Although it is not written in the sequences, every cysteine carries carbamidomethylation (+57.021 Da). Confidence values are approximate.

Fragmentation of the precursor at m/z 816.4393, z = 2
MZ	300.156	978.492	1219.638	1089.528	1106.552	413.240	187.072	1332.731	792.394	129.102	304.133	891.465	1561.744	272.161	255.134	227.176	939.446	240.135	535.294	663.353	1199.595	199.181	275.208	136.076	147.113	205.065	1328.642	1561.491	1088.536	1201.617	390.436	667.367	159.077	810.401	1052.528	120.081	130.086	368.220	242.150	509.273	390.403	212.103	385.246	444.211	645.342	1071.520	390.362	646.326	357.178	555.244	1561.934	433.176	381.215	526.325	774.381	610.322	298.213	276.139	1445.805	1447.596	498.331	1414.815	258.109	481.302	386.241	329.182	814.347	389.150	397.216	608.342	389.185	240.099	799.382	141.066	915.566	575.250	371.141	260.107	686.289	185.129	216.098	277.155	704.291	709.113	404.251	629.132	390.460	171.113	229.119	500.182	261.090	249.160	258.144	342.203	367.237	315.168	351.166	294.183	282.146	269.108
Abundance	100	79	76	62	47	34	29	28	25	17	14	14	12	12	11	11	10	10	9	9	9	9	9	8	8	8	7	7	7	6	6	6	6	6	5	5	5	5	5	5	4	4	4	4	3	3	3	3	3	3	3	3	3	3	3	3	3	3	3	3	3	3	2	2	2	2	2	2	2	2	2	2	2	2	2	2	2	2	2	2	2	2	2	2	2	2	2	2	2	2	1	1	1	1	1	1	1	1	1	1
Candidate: DALLLQSVEQMEKK
Assignment confidence: 0.99
PTMs: none
Formula: C70H122N18O24S
Monoisotopic mass: 1630.8600 Da
Protein: Pyridine nucleotide-disulfide oxidoreductase (FUT82_17000, A0A0B7GSM5)
Precursor neutral mass: 1630.864 Da
Peak labels: 300.156 b3+; 978.492 y8+; 1219.638 y10+; 1089.528 y9-NH3+; 1106.552 y9+; 413.240 b4+; 187.072 b2+; 1332.731 y11+; 792.394 y6+; 129.102 y1-H2O+; 891.465 y7+; 272.161 a3+; 227.176 int(LL); 240.135 int(EK-H2O); 535.294 y4+; 663.353 y5+; 199.181 int(LL-CO); 275.208 y2+; 147.113 y1+; 1088.536 y9-H2O+; 1201.617 y10-H2O+; 159.077 a2+; 130.086 y1-NH3+; 242.150 int(LQ); 385.246 a4+; 444.211 int(QSVE); 645.342 y5-H2O+; 646.326 y5-NH3+; 357.178 int(VEQ); 526.325 b5+; 774.381 y6-H2O+; 610.322 y10++; 298.213 int(ALL); 1445.805 y12+; 498.331 a5+; 258.109 int(EQ); 386.241 y3-H2O+; 329.182 int(LQS); 389.150 int(EQM); 389.185 int(MEK); 240.099 int(EQ-H2O); 371.141 int(EQM-H2O); 260.107 int(QM); 185.129 int(AL); 216.098 int(QS); 404.251 y3+; 229.119 int(VE); 261.090 int(ME); 258.144 int(EK); 315.168 int(QSV); 282.146 b3-H2O+

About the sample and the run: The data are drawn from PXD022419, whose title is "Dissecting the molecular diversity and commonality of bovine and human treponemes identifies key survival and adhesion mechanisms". Conditions of this sample: organism: Treponema phagedenis; material: cell pellet. Cleaved with trypsin. The instrument used was Q Exactive.